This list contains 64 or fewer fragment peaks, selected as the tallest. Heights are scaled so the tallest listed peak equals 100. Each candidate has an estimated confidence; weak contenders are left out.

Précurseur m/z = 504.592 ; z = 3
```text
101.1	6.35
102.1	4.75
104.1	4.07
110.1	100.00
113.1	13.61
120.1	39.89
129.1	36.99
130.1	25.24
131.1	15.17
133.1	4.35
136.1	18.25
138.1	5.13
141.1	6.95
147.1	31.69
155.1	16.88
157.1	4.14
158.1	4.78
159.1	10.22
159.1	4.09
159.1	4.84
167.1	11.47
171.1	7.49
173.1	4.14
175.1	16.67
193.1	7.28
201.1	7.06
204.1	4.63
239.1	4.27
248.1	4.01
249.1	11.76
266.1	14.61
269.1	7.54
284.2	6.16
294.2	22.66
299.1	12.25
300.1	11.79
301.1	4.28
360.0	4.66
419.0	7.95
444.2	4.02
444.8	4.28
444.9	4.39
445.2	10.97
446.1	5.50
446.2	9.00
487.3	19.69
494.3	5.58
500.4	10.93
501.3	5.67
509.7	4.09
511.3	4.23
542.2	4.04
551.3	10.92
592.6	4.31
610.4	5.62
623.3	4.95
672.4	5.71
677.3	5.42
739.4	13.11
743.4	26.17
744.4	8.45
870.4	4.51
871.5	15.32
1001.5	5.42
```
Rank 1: [+42.0106]-KQY[+79.9663]NIAERLVR
ID confidence: 98%
Calculated mass: 1510.7657 Da | Measured neutral mass: 1510.754 Da | Order taken from the database: N4-I5, E7-V10
Ion assignments:
157.1 y1-H2O
158.1 y1-NH3
171.1 b1
175.1 y1
299.1 b2
542.2 b3
672.4 y5
743.4 y6
744.4 y6 iso1

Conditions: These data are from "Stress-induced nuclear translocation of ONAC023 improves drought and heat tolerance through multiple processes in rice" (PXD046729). The sample was obtained from Oryza sativa. The sample: strain: Zhonghua 11 (japonica); material: seedlings; extract: anti-FLAG immunoprecipitation, in-gel trypsin digest. Instrument of acquisition: LTQ Orbitrap Velos. Fragment tolerance: 0.5 m/z.